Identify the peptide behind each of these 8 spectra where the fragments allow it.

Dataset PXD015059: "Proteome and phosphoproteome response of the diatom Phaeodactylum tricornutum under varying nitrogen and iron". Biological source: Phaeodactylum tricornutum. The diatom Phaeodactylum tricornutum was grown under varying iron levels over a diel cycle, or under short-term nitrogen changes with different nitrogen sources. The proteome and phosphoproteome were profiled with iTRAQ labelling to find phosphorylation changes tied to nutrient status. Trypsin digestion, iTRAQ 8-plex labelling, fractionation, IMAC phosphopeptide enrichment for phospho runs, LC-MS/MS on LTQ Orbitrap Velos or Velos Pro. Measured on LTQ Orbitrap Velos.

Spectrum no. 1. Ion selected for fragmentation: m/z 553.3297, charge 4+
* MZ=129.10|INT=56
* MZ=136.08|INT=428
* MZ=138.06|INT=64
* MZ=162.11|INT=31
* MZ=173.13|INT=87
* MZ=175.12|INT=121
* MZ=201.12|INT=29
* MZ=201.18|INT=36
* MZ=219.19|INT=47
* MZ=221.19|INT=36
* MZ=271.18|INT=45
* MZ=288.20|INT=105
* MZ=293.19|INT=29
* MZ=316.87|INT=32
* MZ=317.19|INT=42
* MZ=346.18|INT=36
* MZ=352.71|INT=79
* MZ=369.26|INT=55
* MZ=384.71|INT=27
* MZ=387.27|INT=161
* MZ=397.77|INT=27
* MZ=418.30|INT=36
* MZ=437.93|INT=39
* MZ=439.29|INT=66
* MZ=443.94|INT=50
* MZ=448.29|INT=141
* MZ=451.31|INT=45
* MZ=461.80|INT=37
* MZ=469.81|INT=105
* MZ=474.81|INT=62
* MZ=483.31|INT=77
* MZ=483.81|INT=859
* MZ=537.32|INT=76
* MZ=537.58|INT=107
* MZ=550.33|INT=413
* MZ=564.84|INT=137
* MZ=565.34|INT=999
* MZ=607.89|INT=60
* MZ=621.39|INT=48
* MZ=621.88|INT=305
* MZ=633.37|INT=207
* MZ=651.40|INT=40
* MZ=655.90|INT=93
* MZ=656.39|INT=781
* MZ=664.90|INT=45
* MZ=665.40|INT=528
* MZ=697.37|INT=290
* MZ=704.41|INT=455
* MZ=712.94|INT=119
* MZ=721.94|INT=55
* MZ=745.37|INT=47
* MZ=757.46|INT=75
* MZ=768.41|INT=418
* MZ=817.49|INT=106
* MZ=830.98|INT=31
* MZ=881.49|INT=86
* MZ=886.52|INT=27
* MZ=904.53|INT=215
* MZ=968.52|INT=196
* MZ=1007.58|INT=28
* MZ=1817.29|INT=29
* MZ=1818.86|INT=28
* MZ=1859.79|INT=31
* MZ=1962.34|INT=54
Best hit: [iTRAQ8plex]-K[iTRAQ8plex]GTAYISIAM[Oxidation]YVIR (0.99)
Modifications: an iTRAQ 8-plex tag on the N-terminus, an iTRAQ 8-plex tag on K1 and oxidation on M10; Bonds covered: 13 of 13; Order not fixed by the main ion series: none
Interpreted peaks: 175.12: y1 | 288.20: y2 | 387.27: y3 | 550.33: y4 | 697.37: y5 | 768.41: y6 | 384.71: y6(2+) | 881.49: y7 | 968.52: y8 | 369.26: b1(2+) | 397.77: b2(2+) | 448.29: b3(2+) | 483.81: b4(2+) | 565.34: b5(2+) | 621.88: b6(2+) | 665.40: b7(2+) | 721.94: b8(2+) | 757.46: b9(2+) | 830.98: b10(2+) | 271.18: y2-NH3 | 633.37: y5-CH4SO | 704.41: y6-CH4SO | 352.71: y6-CH4SO(2+) | 817.49: y7-CH4SO | 904.53: y8-CH4SO | 439.29: b3-H2O(2+) | 474.81: b4-H2O(2+) | 656.39: b7-H2O(2+) | 712.94: b8-H2O(2+) | 537.32: p-CH4SO(4+) | 173.13: internal IS-CO | 201.12: internal IS | 136.08: imm. Y | 537.58: p-CH4SO(4+) M+1

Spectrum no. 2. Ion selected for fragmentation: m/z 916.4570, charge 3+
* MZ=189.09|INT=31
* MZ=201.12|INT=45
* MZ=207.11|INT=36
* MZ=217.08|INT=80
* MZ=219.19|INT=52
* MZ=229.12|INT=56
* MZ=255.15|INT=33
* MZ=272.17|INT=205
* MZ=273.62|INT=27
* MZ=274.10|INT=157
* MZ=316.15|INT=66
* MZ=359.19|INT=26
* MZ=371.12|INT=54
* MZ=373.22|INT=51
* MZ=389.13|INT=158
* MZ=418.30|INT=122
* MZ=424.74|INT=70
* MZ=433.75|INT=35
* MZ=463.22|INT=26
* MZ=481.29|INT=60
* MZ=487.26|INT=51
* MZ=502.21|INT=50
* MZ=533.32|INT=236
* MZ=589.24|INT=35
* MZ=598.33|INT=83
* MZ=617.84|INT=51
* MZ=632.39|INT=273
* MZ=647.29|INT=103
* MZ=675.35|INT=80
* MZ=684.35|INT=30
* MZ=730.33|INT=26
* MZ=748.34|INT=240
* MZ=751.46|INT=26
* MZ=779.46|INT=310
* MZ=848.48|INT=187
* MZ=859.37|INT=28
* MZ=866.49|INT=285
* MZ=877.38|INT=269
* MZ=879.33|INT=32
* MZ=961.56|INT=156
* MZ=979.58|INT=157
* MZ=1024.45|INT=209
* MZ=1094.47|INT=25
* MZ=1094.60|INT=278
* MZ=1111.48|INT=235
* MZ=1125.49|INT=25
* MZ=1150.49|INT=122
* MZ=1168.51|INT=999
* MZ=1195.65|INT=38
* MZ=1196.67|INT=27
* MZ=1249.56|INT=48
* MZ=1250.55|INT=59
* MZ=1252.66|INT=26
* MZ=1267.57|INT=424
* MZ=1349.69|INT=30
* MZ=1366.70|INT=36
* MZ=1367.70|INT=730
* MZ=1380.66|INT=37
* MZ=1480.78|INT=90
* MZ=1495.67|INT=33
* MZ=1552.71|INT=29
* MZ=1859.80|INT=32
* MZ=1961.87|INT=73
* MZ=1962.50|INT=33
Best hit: [iTRAQ8plex]-IDVFSIDTGDIVGSFETC[Carbamidomethyl]NTPR (0.99)
Modifications: an iTRAQ 8-plex tag on the N-terminus and carbamidomethylation on C18; Bonds covered: 20 of 21; Order not fixed by the main ion series: P21-R22
Interpreted peaks: 272.17: y2 | 373.22: y3 | 487.26: y4 | 647.29: y5 | 748.34: y6 | 877.38: y7 | 1024.45: y8 | 1111.48: y9 | 1168.51: y10 | 1267.57: y11 | 1380.66: y12 | 1552.71: y14 | 418.30: b1 | 533.32: b2 | 632.39: b3 | 779.46: b4 | 866.49: b5 | 979.58: b6 | 1094.60: b7 | 1195.65: b8 | 1252.66: b9 | 1367.70: b10 | 1480.78: b11 | 255.15: y2-NH3 | 730.33: y6-H2O | 859.37: y7-H2O | 1150.49: y10-H2O | 1249.56: y11-H2O | 1250.55: y11-NH3 | 848.48: b5-H2O | 961.56: b6-H2O | 1349.69: b10-H2O | 751.46: a4 | 189.09: internal DT-CO | 201.12: internal SI | 217.08: internal DT | 229.12: internal ID | 274.10: internal DTG | 316.15: internal SID | 389.13: internal DTGD | 463.22: internal FSID | 1196.67: b8 M+1

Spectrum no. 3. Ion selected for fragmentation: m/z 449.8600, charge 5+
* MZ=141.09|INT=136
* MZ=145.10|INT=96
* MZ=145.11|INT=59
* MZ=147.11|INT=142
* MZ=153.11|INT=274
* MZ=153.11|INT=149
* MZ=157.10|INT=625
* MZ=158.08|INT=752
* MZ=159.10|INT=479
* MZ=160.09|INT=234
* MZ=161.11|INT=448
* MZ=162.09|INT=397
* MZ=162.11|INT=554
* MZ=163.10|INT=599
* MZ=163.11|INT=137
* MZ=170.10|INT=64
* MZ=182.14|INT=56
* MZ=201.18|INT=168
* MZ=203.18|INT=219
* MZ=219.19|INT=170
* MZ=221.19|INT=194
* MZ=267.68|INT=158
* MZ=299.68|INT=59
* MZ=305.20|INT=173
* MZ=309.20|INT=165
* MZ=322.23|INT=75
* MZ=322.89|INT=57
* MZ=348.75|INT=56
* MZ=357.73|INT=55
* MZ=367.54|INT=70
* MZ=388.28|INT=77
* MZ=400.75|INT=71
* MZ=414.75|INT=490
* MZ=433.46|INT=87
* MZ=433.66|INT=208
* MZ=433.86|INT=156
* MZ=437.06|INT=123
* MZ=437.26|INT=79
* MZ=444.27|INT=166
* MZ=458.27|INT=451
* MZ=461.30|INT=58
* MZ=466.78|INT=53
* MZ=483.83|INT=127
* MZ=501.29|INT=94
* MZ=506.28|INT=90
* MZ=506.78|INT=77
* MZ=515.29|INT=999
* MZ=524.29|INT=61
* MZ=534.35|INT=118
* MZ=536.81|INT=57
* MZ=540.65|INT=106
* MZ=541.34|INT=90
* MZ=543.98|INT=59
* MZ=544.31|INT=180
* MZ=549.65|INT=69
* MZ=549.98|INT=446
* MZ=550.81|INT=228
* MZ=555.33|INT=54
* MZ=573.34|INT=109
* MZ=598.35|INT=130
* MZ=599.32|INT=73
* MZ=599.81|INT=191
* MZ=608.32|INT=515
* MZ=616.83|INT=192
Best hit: [iTRAQ8plex]-RVGPNSNADK[iTRAQ8plex]M[Oxidation]K[iTRAQ8plex] (0.99)
Modifications: an iTRAQ 8-plex tag on the N-terminus, an iTRAQ 8-plex tag on K10, oxidation on M11 and an iTRAQ 8-plex tag on K12; Bonds covered: 8 of 11; Order not fixed by the main ion series: R1-G3, M11-K12
Interpreted peaks: 598.35: y2 | 299.68: y2(2+) | 573.34: y4(2+) | 309.20: b3(2+) | 357.73: b4(2+) | 414.75: b5(2+) | 458.27: b6(2+) | 515.29: b7(2+) | 550.81: b8(2+) | 608.32: b9(2+) | 549.98: b10(3+) | 534.35: y2-CH4SO | 267.68: y2-CH4SO(2+) | 541.34: y4-CH4SO(2+) | 506.28: b7-H2O(2+) | 506.78: b7-NH3(2+) | 599.32: b9-H2O(2+) | 599.81: b9-NH3(2+) | 437.06: p-CH4SO(5+) | 437.26: p-CH4SO(5+) M+1

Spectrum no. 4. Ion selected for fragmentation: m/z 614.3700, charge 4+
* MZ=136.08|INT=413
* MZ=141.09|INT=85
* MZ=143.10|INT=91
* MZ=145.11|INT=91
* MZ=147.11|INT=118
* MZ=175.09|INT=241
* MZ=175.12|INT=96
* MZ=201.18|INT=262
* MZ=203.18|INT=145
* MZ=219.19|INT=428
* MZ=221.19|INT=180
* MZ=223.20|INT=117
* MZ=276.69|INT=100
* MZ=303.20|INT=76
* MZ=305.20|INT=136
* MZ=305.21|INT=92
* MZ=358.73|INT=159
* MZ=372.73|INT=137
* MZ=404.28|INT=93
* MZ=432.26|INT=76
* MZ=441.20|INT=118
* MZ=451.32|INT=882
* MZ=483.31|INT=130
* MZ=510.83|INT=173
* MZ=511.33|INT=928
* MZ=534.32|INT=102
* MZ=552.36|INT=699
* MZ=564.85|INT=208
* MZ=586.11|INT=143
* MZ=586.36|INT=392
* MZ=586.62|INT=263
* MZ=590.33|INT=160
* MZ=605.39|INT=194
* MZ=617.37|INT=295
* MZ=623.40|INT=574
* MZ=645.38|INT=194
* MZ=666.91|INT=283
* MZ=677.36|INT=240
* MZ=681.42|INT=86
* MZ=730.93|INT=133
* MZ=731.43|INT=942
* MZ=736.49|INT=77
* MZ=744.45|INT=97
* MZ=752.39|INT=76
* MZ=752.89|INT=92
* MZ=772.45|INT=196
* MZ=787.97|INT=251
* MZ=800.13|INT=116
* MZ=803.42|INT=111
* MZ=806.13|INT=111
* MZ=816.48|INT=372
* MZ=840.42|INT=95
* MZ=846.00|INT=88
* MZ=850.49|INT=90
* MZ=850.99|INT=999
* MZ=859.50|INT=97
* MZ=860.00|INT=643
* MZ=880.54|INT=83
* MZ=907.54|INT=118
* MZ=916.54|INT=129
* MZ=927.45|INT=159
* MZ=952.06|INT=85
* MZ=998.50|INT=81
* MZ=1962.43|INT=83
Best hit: [iTRAQ8plex]-VQGK[iTRAQ8plex]PDVELGSLATK[iTRAQ8plex] (0.99)
Modifications: an iTRAQ 8-plex tag on the N-terminus, an iTRAQ 8-plex tag on K4 and an iTRAQ 8-plex tag on K15; Bonds covered: 11 of 14; Order not fixed by the main ion series: Q2-K4, P5-D6
Interpreted peaks: 451.32: y1 | 552.36: y2 | 276.69: y2(2+) | 623.40: y3 | 736.49: y4 | 880.54: y6 | 404.28: b1 | 511.33: b4(2+) | 617.37: b6(2+) | 666.91: b7(2+) | 731.43: b8(2+) | 787.97: b9(2+) | 816.48: b10(2+) | 860.00: b11(2+) | 916.54: b12(2+) | 952.06: b13(2+) | 605.39: y3-H2O | 303.20: y3-H2O(2+) | 432.26: y6-NH3(2+) | 850.99: b11-H2O(2+) | 907.54: b12-H2O(2+) | 441.20: internal PDVE | 645.38: internal K[iTRAQ8plex]PD | 744.45: internal K[iTRAQ8plex]PDV | 305.21: whole tag

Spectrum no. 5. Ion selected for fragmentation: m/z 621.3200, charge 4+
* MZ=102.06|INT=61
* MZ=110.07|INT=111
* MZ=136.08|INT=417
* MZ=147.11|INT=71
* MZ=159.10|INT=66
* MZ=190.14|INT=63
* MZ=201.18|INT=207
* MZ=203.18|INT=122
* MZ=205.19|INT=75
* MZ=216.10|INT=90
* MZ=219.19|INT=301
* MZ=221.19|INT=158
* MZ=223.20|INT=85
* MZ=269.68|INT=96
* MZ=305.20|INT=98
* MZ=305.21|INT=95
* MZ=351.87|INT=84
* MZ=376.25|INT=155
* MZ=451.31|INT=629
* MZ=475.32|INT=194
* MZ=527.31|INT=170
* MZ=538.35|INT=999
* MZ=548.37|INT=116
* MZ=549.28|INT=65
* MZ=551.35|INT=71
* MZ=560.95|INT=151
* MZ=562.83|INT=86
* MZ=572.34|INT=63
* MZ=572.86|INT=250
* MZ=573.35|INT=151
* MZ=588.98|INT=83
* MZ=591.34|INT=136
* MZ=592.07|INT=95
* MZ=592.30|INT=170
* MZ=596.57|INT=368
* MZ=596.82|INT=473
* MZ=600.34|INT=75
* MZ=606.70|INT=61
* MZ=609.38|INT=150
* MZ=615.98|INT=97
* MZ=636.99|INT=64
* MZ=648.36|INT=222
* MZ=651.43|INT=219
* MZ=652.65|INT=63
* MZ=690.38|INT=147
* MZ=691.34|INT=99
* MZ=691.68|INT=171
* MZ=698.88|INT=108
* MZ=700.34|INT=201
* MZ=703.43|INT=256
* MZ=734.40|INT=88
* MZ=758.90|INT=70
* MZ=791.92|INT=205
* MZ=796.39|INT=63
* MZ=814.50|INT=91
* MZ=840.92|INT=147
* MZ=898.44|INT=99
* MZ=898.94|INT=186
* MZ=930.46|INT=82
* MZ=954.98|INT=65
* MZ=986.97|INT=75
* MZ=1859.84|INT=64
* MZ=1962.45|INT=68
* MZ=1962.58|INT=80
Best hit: [iTRAQ8plex]-AVLDVS[Phospho]IHEEHEEASK[iTRAQ8plex] isolated at M+1 (0.99)
Modifications: an iTRAQ 8-plex tag on the N-terminus, phosphorylation on S6 and an iTRAQ 8-plex tag on K16; Bonds covered: 7 of 15; Order not fixed by the main ion series: L3-D4, V5-I7, H8-E13
Interpreted peaks: 451.31: y1 | 538.35: y2 | 269.68: y2(2+) | 609.38: y3 | 700.34: y9(2+) | 376.25: b1 | 475.32: b2 | 703.43: b4 | 840.92: y12-H3PO4(2+) | 898.44: y13-H3PO4(2+) | 954.98: y14-H3PO4(2+) | 690.38: b10-H3PO4(2+) | 758.90: b11-H3PO4(2+) | 596.57: p-H3PO4(4+) | 102.06: imm. E | 110.07: imm. H | 305.21: whole tag | 596.82: p-H3PO4(4+) M+1 | 898.94: y13-H3PO4(2+) M+1

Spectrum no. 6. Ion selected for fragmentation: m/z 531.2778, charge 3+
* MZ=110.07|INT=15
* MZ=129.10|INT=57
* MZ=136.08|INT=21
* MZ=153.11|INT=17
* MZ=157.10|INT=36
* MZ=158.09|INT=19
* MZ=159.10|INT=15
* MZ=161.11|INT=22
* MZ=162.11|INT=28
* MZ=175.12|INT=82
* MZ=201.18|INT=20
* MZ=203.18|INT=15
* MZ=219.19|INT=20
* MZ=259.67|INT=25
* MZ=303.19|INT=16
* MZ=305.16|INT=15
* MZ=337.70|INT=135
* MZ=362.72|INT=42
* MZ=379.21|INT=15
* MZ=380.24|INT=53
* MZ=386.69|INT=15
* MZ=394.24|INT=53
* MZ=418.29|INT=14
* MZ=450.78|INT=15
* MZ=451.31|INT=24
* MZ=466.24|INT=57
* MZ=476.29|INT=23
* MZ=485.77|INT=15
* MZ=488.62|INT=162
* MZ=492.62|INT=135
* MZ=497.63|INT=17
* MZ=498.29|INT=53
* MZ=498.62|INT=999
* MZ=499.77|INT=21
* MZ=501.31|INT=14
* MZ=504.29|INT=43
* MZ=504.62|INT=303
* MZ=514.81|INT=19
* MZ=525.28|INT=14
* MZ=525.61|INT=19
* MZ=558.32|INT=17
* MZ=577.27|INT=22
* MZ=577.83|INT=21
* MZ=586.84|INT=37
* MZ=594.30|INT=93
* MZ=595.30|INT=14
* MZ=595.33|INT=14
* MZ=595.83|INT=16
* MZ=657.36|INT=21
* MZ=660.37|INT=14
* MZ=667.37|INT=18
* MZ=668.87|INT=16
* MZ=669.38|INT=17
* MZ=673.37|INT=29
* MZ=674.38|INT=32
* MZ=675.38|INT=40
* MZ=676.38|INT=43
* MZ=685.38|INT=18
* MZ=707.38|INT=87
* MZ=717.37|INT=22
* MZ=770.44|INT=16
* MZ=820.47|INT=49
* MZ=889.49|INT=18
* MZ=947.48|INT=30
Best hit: [iTRAQ8plex]-GRSS[Phospho]ILQSGFR (0.95)
Modifications: an iTRAQ 8-plex tag on the N-terminus and phosphorylation on S4; Bonds covered: 8 of 10; Order not fixed by the main ion series: G1-R2, G9-F10
Interpreted peaks: 175.12: y1 | 379.21: y3 | 466.24: y4 | 594.30: y5 | 707.38: y6 | 820.47: y7 | 259.67: b2(2+) | 303.19: b3(2+) | 386.69: b4(2+) | 499.77: b6(2+) | 158.09: y1-NH3 | 305.16: y2-NH3 | 577.27: y5-NH3 | 889.49: y8-H3PO4 | 501.31: b2-NH3 | 337.70: b4-H3PO4(2+) | 394.24: b5-H3PO4(2+) | 450.78: b6-H3PO4(2+) | 514.81: b7-H3PO4(2+) | 558.32: b8-H3PO4(2+) | 586.84: b9-H3PO4(2+) | 660.37: b10-H3PO4(2+) | 498.62: p-H3PO4(3+) | 525.28: p-H2O(3+) | 525.61: p-NH3(3+) | 595.30: y5 M+1

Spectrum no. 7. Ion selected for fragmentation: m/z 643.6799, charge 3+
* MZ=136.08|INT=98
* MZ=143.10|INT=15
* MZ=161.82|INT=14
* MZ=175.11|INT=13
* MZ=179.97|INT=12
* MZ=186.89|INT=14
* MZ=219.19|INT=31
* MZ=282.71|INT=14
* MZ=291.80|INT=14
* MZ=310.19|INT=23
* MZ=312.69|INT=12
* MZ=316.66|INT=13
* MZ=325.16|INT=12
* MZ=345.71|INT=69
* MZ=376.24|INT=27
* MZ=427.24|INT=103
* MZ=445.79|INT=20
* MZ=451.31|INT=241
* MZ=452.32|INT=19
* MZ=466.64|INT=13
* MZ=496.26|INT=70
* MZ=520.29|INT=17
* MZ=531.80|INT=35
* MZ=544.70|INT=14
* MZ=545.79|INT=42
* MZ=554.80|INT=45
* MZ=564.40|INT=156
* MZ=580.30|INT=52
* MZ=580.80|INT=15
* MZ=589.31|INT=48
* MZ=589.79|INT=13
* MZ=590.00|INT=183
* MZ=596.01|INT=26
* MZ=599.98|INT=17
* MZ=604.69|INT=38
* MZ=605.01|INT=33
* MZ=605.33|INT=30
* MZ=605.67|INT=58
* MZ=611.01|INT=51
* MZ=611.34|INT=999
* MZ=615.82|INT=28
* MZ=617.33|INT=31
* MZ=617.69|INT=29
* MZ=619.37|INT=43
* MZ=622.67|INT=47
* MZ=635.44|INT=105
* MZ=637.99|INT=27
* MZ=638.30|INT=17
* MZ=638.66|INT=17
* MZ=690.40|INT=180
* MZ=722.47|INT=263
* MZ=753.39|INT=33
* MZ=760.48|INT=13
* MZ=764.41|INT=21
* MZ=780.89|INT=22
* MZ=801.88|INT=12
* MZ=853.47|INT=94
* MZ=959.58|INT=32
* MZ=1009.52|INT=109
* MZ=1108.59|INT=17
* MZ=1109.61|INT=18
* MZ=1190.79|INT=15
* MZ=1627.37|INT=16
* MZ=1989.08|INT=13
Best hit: unassigned

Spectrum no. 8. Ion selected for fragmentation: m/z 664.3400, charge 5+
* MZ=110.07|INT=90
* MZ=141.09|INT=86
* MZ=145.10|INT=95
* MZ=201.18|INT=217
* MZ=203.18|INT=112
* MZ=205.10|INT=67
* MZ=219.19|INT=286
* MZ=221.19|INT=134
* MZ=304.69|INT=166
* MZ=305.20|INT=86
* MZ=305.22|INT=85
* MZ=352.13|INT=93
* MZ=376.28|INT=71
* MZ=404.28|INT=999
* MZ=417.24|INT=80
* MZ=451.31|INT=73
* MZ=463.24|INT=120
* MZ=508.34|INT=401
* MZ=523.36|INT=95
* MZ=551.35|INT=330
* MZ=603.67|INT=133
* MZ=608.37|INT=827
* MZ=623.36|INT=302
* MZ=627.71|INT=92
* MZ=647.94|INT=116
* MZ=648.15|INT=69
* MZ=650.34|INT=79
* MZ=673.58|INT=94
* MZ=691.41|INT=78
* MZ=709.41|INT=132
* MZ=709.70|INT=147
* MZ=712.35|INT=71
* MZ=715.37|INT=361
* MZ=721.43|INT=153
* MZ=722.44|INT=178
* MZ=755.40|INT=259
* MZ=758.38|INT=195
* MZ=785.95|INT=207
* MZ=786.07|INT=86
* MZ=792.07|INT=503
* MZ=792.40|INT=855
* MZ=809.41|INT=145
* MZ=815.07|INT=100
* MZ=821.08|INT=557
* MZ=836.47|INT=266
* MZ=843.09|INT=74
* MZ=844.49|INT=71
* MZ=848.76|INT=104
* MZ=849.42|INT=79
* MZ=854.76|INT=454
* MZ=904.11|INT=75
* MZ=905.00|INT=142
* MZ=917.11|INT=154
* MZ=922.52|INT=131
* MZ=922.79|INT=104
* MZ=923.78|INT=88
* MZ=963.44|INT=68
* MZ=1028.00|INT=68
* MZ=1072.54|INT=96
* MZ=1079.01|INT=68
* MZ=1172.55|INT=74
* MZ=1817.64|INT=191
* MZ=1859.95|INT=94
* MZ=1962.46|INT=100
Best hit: [iTRAQ8plex]-VFGM[Oxidation]TSTEGYDHTESK[iTRAQ8plex]AEVDGK[iTRAQ8plex] isolated at M+1 (0.99)
Modifications: an iTRAQ 8-plex tag on the N-terminus, oxidation on M4, an iTRAQ 8-plex tag on K16 and an iTRAQ 8-plex tag on K22; Bonds covered: 17 of 21; Order not fixed by the main ion series: G9-D11, S15-K16, A17-E18
Interpreted peaks: 451.31: y1 | 508.34: y2 | 623.36: y3 | 722.44: y4 | 922.52: y6 | 721.43: y8(2+) | 785.95: y9(2+) | 836.47: y10(2+) | 905.00: y11(2+) | 603.67: y11(3+) | 1072.54: y14(2+) | 715.37: y14(3+) | 758.38: y15(3+) | 792.07: y16(3+) | 821.08: y17(3+) | 854.76: y18(3+) | 922.79: y20(3+) | 404.28: b1 | 551.35: b2 | 608.37: b3 | 755.40: b4 | 417.24: y5-H2O(2+) | 691.41: b4-CH4SO | 376.28: a1 | 523.36: a2 | 205.10: internal FG | 352.13: internal FGM[Oxidation] | 110.07: imm. H | 305.22: whole tag | 792.40: y16(3+) M+1